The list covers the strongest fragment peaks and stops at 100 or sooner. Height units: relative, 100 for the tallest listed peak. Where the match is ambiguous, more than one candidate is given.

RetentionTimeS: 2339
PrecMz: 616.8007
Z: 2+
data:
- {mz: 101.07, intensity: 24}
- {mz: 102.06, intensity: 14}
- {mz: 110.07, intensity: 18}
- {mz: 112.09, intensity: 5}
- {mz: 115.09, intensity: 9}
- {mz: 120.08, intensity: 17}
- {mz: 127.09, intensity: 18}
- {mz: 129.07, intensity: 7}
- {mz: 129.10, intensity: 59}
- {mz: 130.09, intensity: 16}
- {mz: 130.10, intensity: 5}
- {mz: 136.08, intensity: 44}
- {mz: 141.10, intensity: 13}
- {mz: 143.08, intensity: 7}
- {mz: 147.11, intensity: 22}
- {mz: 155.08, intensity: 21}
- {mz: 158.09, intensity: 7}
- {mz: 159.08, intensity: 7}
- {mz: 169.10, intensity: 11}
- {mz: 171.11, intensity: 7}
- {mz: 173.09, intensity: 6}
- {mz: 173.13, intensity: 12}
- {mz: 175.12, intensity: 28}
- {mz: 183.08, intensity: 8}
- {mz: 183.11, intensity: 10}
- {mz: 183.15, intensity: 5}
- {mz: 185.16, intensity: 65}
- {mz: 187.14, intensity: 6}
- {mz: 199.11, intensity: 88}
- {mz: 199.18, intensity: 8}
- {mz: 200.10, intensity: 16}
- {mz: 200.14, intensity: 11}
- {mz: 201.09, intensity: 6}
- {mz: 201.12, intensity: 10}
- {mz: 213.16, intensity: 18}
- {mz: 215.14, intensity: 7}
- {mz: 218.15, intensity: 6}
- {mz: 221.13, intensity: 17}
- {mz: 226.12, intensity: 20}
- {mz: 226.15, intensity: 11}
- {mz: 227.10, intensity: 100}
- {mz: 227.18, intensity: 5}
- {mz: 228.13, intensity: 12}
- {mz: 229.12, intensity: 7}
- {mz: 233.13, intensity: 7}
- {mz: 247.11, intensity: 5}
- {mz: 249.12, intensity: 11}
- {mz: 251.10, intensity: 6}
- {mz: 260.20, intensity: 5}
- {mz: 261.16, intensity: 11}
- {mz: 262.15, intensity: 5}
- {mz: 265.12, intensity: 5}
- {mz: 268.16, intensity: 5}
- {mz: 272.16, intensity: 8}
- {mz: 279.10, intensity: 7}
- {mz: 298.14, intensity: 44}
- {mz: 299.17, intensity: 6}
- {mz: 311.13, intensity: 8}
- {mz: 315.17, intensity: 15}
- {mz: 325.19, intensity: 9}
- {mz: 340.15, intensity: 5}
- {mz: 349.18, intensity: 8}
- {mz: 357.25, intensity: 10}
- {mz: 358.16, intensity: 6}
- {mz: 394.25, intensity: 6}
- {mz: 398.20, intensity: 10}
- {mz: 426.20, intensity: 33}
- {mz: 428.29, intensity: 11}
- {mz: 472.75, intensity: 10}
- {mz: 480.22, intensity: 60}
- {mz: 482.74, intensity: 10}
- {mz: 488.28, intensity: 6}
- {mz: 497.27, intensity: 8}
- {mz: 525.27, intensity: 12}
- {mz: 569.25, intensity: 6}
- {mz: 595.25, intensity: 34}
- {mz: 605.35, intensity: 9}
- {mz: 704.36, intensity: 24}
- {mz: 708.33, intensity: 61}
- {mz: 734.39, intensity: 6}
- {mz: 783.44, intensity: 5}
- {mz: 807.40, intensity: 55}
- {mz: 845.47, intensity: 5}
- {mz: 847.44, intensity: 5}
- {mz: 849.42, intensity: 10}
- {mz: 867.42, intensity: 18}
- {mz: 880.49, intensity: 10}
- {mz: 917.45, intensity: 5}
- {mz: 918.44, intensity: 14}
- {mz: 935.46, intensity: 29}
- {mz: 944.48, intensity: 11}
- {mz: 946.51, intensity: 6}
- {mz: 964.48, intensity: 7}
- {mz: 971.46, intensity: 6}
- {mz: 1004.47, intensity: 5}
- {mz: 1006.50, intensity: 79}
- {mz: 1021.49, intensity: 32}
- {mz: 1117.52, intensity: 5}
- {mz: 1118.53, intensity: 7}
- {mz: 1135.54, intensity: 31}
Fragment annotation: y1 at 175.12, y2 at 262.15, y3 at 349.18, y4 at 480.22, y5 at 595.25, y6 at 708.33, y7 at 807.40, y8 at 935.46, y9 at 1006.50, y10 at 1135.54, b2 at 227.10, b3 at 298.14, b4 at 426.20, b5 at 525.27, b9 at 971.46, y1-NH3 at 158.09, y8-H2O at 917.45, y8-NH3 at 918.44, y10-H2O at 1117.52, a2 at 199.11, a4 at 398.20, a5 at 497.27, int(EA-CO) at 173.09, int(EA-H2O) at 183.08, int(VI-CO) at 185.16, int(AQ) at 200.10, int(QV-CO) at 200.14, int(EA) at 201.09, int(ID-CO) at 201.12, int(VI) at 213.16, int(QV) at 228.13, int(ID) at 229.12, int(AQV) at 299.17, imm(Q) at 101.07, imm(E) at 102.06, imm(R-NH3) at 112.09, y10-H2O 13C at 1118.53
Likeliest peptide: PEAQVIDMSSR (high)
Mods: none; Precursor mass error: +0.1 ppm; Matched intensity: 57%; Taxon: Drosophila melanogaster; Neutral mass: 1231.587 Da

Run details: Sample: Drosophila melanogaster. Enzymatic digestion was performed using trypsin. How were the spectra acquired? On Q Exactive, using HCD.